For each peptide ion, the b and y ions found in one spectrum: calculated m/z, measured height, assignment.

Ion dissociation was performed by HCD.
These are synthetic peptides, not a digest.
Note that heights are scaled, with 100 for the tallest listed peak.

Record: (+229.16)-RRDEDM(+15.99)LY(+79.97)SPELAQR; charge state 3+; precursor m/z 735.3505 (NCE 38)
175.119 [40] [y1]
271.690 [15] [b2++]
303.178 [5] [y2]
329.203 [27] [b3++]
357.201 [8] [y6++]
374.215 [10] [y3]
386.271 [8] [b1]
393.725 [13] [b4++]
400.717 [1] [y7++]
451.238 [100] [b5++]
487.299 [27] [y4]
524.756 [7] [b6++]
542.372 [1] [b2]
581.298 [4] [b7++]
616.341 [3] [y5]
702.813 [2] [b8++]
713.394 [35] [y6]
746.329 [3] [b9++]
794.855 [1] [b10++]
800.426 [22] [y7]
859.376 [6] [b11++]
901.469 [3] [b5]
915.918 [2] [b12++]
951.437 [1] [b13++]
1015.466 [2] [b14++]
1043.456 [6] [y8]
1156.540 [6] [y9]
1303.575 [3] [y10]

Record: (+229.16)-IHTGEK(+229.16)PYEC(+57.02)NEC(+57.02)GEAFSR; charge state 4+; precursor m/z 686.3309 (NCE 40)
175.119 [31] [y1]
240.660 [13] [b2++]
262.151 [20] [y2]
291.184 [11] [b3++]
319.695 [10] [b4++]
343.254 [50] [b1]
375.566 [31] [b6+++]
384.216 [16] [b5++]
407.917 [10] [b7+++]
409.219 [20] [y3]
462.271 [6] [b8+++]
480.257 [49] [y4]
480.313 [27] [b2]
505.285 [7] [b9+++]
562.845 [100] [b6++]
581.361 [6] [b3]
596.643 [2] [b11+++]
609.299 [16] [y5]
611.371 [6] [b7++]
638.382 [6] [b4]
666.321 [71] [y6]
692.903 [15] [b8++]
757.424 [24] [b9++]
767.425 [21] [b5]
826.351 [48] [y7]
837.440 [4] [b10++]
894.461 [11] [b11++]
955.394 [13] [y8]
958.982 [2] [b12++]
1069.437 [7] [y9]
1124.683 [2] [b6]

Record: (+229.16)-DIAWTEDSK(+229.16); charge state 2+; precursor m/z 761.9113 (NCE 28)
345.197 [56] [b1]
376.276 [11] [y1]
458.281 [42] [b2]
463.308 [100] [y2]
529.318 [56] [b3]
578.335 [19] [y3]
707.377 [17] [y4]
715.398 [30] [b4]
808.425 [37] [y5]
816.445 [11] [b5]
945.488 [7] [b6]
994.504 [23] [y6]
1060.515 [38] [b7]
1065.541 [21] [y7]
1147.547 [3] [b8]
1178.625 [8] [y8]

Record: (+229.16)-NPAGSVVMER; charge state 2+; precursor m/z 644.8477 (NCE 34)
175.119 [42] [y1]
344.213 [87] [b1]
435.202 [2] [y3]
441.266 [2] [b2]
512.303 [7] [b3]
633.339 [2] [y5]
656.357 [14] [b5]
755.425 [30] [b6]
777.392 [10] [y7]
848.429 [6] [y8]
854.493 [28] [b7]
945.482 [100] [y9]
985.534 [13] [b8]
1114.576 [15] [b9]

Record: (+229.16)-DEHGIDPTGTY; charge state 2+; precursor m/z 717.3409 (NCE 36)
182.081 [12] [y1]
283.129 [6] [y2]
345.197 [19] [b1]
391.206 [7] [b5++]
441.198 [1] [y4]
448.719 [100] [b6++]
474.240 [32] [b2]
497.246 [3] [b7++]
538.251 [9] [y5]
547.769 [1] [b8++]
576.280 [2] [b9++]
611.299 [29] [b3]
653.278 [1] [y6]
668.320 [56] [b4]
781.404 [24] [b5]
896.431 [84] [b6]